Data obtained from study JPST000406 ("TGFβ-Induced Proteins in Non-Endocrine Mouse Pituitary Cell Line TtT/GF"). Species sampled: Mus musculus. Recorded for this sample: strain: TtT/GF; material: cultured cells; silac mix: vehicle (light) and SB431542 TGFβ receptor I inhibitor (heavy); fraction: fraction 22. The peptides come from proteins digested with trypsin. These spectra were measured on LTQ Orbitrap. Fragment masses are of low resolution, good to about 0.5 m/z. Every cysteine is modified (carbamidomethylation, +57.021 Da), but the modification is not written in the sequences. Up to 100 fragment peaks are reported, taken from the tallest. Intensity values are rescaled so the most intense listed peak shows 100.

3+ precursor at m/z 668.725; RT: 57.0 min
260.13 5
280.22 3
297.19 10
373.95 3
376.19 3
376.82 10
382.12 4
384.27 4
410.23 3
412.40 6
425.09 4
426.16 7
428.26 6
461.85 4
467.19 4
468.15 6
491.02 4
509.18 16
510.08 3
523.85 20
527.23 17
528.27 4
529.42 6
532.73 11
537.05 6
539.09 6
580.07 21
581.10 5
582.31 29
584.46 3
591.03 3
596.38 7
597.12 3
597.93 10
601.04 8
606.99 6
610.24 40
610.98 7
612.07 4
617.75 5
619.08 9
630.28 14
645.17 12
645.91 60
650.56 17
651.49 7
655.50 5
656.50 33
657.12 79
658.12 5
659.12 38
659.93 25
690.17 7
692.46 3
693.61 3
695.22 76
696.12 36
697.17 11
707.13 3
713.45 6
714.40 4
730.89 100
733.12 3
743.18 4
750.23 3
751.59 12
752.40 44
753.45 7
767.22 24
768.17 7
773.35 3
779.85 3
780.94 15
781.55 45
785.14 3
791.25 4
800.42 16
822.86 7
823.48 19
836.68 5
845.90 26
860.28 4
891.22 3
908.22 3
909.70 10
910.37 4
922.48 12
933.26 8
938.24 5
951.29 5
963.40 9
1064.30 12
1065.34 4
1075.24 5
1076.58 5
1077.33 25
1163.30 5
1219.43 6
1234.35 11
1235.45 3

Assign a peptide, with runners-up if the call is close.
QGQETAVAPSLVAPALSK[Label:13C(6)]PK[Label:13C(6)] [99%]

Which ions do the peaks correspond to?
{"730.89": "y15 2+", "695.22": "y14 2+", "645.91": "y13 2+", "781.55": "y16 2+", "752.40": "y7", "610.24": "y12 2+", "582.31": "b12-H2O 2+", "845.90": "y17 2+", "767.22": "b8-H2O or b16 2+", "823.48": "y8", "527.23": "b5-NH3", "922.48": "y9", "532.73": "b11-H2O 2+", "297.19": "b3-NH3", "376.82": "y7 2+", "426.16": "b4-NH3", "753.45": "y7 isotope", "655.50": "y6", "528.27": "b5-NH3 isotope", "384.27": "y3", "584.46": "y5"}

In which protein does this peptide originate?
Microtubule-associated protein RP/EB family member 1 (Mapre1, Q61166), residues 131 to 150.

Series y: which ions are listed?
y3, y5, y6, y7, y8, y9, y12, y13, y14, y15, y16 and y17.

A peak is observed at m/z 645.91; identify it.
It is y13 2+ at m/z 645.91: the last 13 residues (APSLVAPALSKPK), charge 2+.